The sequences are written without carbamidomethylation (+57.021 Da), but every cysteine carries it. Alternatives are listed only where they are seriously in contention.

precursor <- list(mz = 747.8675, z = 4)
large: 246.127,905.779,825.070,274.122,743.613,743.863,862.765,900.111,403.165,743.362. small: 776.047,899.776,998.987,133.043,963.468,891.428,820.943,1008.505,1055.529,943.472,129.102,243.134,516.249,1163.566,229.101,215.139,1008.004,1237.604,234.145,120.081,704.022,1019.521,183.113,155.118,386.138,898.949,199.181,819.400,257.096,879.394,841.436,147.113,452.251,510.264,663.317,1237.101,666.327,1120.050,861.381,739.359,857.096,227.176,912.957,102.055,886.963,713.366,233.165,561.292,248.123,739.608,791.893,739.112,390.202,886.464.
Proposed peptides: {"CLELFSELAEDKENYKKFYEAFSK": "99%"}
Mods: only the fixed ones | Elemental formula: C137H202N30O43S | Theoretical neutral mass: 2987.4263 Da | Precursor error: +4.9 ppm | Species: Homo sapiens | Residues whose order the peaks leave open: K12-K16, F18-E20, A21-F22
Annotation: 102.06 = imm. E, 120.08 = imm. F, 129.10 = y1-H2O+, 133.04 = a1+, 147.11 = y1+, 215.14 = internal LE-CO, 234.15 = y2+, 243.13 = internal LE, 246.13 = a2+, 274.12 = b2+, 390.20 = internal ELF, 403.17 = b3+, 452.25 = y4+, 510.26 = y8++, 516.25 = b4+, 561.29 = y13+++, 663.32 = b5+, 666.33 = y16+++, 704.02 = y17+++, 743.36 = parent-H2O++++, 743.61 = parent-NH3++++, 743.86 = parent-NH3++++ iso1, 776.05 = y19+++, 825.07 = y20+++, 841.44 = y13++, 861.38 = b7-H2O+, 862.77 = y21+++, 879.39 = b7+, 891.43 = y7+, 898.95 = y14++, 905.78 = y22+++, 943.47 = y23+++, 963.47 = y15++, 998.99 = y16++, 1019.52 = y8+, 1055.53 = y17++, 1120.05 = y18++, 1163.57 = y19++, 1237.10 = y20++, 1237.60 = y20++ iso1

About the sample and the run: The sample comes from Homo sapiens. Conditions of this sample: clinical group: histologically normal; time: fetal; material: ovary; extract: basic reversed-phase peptide fractionation; method: basic reversed-phase fractionation, LTQ Orbitrap Velos; fraction: 01. The protease here was trypsin. Fragmentation type: HCD.